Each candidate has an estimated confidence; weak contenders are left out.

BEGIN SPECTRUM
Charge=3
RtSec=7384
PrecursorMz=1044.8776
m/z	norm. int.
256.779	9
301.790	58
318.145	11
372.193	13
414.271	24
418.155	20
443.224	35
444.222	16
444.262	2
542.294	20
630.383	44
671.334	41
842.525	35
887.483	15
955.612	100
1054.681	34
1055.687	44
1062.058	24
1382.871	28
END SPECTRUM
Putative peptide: LLVM[Oxidation]ASQQQESEM[Oxidation]GDATNLVIVLAGELLK
Estimated confidence: 0.60
Observed mass: 3131.611 Da
Labelled peaks: 955.612 y9, 630.383 y6, 1055.687 y10 iso1, 842.525 y8, 1054.681 y10, 1382.871 y13, 318.145 internal VM[Oxidation]A

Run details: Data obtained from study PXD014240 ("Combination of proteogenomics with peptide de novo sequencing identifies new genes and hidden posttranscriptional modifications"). Sample source (organism): Sordaria macrospora. Sample conditions: strain: R19027 (wild type); genotype: wild type; genome: PRJNA391581; material: mycelium; time: 7 days; medium: BMM liquid medium; method: trypsin digestion, pH 8. The proteins underwent trypsin digestion.